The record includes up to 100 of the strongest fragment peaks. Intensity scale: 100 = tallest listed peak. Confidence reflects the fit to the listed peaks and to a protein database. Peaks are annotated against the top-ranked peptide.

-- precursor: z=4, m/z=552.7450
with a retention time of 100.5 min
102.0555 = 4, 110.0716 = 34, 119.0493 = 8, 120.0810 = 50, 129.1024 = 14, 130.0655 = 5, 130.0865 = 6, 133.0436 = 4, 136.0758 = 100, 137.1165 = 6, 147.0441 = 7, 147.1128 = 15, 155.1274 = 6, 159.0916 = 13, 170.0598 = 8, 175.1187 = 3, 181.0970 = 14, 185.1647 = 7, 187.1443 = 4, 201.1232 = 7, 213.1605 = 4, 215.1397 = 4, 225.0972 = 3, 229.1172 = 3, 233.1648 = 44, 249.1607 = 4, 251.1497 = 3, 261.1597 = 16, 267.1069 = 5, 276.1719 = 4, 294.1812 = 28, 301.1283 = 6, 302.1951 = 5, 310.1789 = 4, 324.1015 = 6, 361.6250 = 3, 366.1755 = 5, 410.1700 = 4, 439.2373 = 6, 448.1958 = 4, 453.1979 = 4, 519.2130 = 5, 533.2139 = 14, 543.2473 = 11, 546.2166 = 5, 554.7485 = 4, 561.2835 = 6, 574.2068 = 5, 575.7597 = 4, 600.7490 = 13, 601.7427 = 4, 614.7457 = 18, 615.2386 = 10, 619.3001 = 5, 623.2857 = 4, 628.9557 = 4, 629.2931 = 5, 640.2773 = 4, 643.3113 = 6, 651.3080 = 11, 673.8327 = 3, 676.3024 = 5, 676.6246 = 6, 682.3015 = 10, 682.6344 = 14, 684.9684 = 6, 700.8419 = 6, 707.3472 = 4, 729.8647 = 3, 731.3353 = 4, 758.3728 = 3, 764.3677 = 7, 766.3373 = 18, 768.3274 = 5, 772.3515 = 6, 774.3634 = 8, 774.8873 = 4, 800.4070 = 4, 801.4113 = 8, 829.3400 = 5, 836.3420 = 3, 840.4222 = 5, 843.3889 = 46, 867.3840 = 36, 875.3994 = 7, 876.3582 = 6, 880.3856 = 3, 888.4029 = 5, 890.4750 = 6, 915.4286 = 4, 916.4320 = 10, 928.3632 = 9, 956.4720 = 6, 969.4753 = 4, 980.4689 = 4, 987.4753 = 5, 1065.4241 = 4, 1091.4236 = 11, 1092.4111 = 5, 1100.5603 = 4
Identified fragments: 102.0555 immonium E, 110.0716 immonium H, 120.0810 immonium F, 129.1024 y1-H2O, 130.0865 y1-NH3, 133.0436 immonium C(cam), 136.0758 immonium Y, 147.1128 y1, 276.1719 y2-H2O, 294.1812 y2, 324.1015 b2, 366.1755 LDH internal, 410.1700 b9³⁺, 546.2166 b8²⁺, 614.7457 b9²⁺, 628.9557 y15³⁺, 629.2931 y15³⁺ isotope, 651.3080 y5, 682.3015 y16³⁺, 682.6344 y16³⁺ isotope, 729.8647 y12²⁺, 766.3373 y6, 836.3420 b13²⁺, 867.3840 y7, 980.4689 y8, 1091.4236 b8
Call: YC(+57.02)C(+57.02)EHLLDHITN(+0.98)NQDFK
Match confidence: probable
Modified residues: carbamidomethylation on C2, carbamidomethylation on C3 and deamidation on N12 | Elemental formula: C94H138N26O32S2 | Theoretical neutral mass: 2206.9412 Da | Precursor error: +4.4 ppm | Neutral mass: 2206.951 Da | Order not fixed by the main ion series: C3-H5, L6-D8, Q14-D15

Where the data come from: Derived from Homo sapiens. Experimental condition: material: prostate tissue, FFPE radical prostatectomy; extract: whole cell protein extract, FASP digest; method: super-SILAC spike-in, SAX fractionation, Q Exactive. Proteins were proteolysed with trypsin. Fragmentation technique: HCD.